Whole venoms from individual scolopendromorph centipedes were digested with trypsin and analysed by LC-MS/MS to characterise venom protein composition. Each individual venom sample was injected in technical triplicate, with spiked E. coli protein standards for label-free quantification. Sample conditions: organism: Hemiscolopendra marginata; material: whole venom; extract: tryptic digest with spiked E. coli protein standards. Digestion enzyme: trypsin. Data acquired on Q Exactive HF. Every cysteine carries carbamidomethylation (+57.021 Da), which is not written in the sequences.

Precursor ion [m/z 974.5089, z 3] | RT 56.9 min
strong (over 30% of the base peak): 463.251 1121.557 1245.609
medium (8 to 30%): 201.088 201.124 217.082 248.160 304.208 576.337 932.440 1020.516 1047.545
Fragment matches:
- 248.160: y2 +TK
- 463.251: y4 +SQ
- 576.337: y5 +I
- 1020.516: y9
- 1121.557: y10 +T
- 932.440: b8
- 1245.609: b11 +LAE
- 201.088: internal AE
- 201.124: internal IS
- 217.082: internal SE
Call: LGDERFVDLAEIISELTSEEVISQTK [0.90]
Elemental formula: C127H209N31O47
Theoretical neutral mass: 2920.4917 Da
Mass error: +4.5 ppm
Observed mass: 2920.505 Da